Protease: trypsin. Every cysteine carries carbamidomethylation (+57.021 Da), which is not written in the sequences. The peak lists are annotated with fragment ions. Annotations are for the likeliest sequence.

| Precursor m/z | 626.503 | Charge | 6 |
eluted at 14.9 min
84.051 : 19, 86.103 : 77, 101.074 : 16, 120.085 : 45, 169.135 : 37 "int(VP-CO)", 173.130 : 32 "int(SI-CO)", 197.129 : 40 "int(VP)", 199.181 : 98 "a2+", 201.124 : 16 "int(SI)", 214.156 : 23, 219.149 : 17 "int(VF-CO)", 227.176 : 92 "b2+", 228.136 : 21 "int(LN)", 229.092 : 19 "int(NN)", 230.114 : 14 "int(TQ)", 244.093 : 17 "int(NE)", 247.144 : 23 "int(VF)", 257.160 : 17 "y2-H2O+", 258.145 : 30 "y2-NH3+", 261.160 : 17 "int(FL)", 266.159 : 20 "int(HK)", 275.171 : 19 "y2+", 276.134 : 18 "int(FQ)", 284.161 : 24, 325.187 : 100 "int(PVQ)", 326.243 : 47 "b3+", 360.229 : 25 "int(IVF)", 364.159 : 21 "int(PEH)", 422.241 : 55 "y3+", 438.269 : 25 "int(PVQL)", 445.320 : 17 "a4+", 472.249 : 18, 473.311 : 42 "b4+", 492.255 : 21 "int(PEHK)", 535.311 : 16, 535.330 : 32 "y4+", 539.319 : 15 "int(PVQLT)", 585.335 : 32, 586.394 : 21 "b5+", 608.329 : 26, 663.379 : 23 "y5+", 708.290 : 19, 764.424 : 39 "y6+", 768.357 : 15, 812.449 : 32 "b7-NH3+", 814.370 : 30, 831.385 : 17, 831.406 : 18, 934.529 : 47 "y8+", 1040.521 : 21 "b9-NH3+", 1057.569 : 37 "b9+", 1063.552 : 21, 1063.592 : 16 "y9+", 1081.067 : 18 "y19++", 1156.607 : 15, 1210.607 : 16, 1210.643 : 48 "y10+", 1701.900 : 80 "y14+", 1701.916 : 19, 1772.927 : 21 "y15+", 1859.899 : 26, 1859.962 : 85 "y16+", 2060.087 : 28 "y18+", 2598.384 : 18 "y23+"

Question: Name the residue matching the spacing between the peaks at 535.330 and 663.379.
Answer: Observed 128.049, residue mass 128.059, matched to glutamine (Q).

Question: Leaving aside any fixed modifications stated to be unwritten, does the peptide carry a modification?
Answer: The answer is no.

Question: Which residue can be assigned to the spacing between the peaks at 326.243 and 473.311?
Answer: With a residue mass of 147.068, phenylalanine (F) matches the gap of 147.068.

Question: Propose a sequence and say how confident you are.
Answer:
  LIVFLNENNVPVQLTSISAPEHKFEGLTQIFQK, high, 99%

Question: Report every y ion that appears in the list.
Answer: y2, y3, y4, y5, y6, y8, y9, y10, y14, y15, y16, y18, y19 and y23.

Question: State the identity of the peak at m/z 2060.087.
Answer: Ion: y18+. m/z: 2060.087. Corresponds to the last 18 residues (SISAPEHKFEGLTQIFQK), charge 1+.